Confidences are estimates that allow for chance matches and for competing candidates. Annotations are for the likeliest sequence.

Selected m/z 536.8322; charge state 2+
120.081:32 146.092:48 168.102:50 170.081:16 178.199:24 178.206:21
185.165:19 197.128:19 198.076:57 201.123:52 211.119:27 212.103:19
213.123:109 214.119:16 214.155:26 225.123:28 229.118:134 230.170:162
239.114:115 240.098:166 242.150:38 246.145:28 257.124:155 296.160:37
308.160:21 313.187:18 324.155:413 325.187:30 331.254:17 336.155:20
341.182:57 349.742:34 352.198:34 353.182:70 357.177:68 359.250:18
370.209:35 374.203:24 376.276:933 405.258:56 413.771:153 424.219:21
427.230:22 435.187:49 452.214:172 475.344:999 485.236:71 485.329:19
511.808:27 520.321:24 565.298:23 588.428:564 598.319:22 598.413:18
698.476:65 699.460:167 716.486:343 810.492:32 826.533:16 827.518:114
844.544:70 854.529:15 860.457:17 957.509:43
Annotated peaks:
214.155  QL-CO internal
230.170  intact tag
242.150  QL internal
357.177  b3
359.250  y1-NH3
376.276  y1
475.344  y2
485.236  b4
588.428  y3
598.319  b5
698.476  y4-H2O
699.460  y4-NH3
716.486  y4
827.518  y5-H2O
Leading candidate: NLEQLVK(tmt), tentative; else NLEQIVK(tmt), tentative
Mass alone cannot separate the I and L versions.
Measured neutral mass: 1071.650 Da

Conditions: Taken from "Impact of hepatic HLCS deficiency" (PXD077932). Organism(s): Mus musculus. Experimental condition: run type: fraction series; material: liver; genotype: Hlcs floxed; time: 24 h fasted; tmt mix: eGFP-injected control and iCre-injected Hlcs liver knockout; fraction: 13. The protein sample was treated with trypsin for digestion. Acquisition: HCD on Orbitrap Fusion Lumos.